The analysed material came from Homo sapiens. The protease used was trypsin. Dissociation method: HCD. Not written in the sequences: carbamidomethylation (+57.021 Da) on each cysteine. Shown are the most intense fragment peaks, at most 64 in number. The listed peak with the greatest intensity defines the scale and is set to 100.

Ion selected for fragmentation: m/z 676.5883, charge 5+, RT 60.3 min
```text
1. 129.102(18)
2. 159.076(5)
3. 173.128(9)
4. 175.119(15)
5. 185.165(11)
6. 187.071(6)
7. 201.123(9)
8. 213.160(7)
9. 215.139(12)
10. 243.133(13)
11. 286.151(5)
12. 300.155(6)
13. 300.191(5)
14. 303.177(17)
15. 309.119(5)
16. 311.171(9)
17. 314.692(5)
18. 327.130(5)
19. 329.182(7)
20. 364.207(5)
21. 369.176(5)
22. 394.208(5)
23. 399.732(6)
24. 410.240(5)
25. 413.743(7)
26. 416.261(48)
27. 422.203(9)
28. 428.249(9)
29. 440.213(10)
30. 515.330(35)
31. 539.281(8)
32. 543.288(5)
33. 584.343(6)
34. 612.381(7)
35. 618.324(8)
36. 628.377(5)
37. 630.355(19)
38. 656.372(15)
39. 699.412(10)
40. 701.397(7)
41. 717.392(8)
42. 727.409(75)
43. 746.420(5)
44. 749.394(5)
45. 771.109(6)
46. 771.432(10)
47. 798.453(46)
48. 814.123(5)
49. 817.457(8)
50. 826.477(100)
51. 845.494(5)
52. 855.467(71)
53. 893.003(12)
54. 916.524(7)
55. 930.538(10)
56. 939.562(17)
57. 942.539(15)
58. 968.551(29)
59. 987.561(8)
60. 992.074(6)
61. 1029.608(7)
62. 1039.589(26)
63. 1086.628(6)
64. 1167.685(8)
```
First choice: DALRSLAVLEGASLVVGKDGFIKAIGPADVIQR
Posterior probability: 99%
Alternative assignments: none
Mods: none; Source protein: Probable imidazolonepropionase (AMDHD1, Q96NU7); Residues: 29-61; Taxon: Homo sapiens; Residues whose order the peaks leave open: D1-A2, R4-S5, G11-S13, G17-I22
Annotation: 826.477: b8 | 727.409: b7 | 855.467: y8 | 416.261: y3 | 798.453: y7 | 515.330: y4 | 968.551: y9 | 1039.589: y10 | 630.355: y5 | 939.562: b9 | 303.177: y2 | 942.539: y18++ | 656.372: b6 | 175.119: y1 | 243.133: internal LE | 893.003: y17++ | 215.139: internal LE-CO | 185.165: internal VL-CO | 699.412: y20+++ | 173.128: internal SL-CO | 201.123: internal SL | 1167.685: y11 | 213.160: internal VL | 701.397: y6 | 329.182: internal GASL | 413.743: b8++ | 992.074: y19++ | 584.343: y11++ | 771.109: y23+++ | 300.155: b3 | 187.071: b2 | 286.151: y2-NH3 | 364.207: b7++ | 300.191: internal SLV | 159.076: a2 | 628.377: a6 | 543.288: b5 | 814.123: y24+++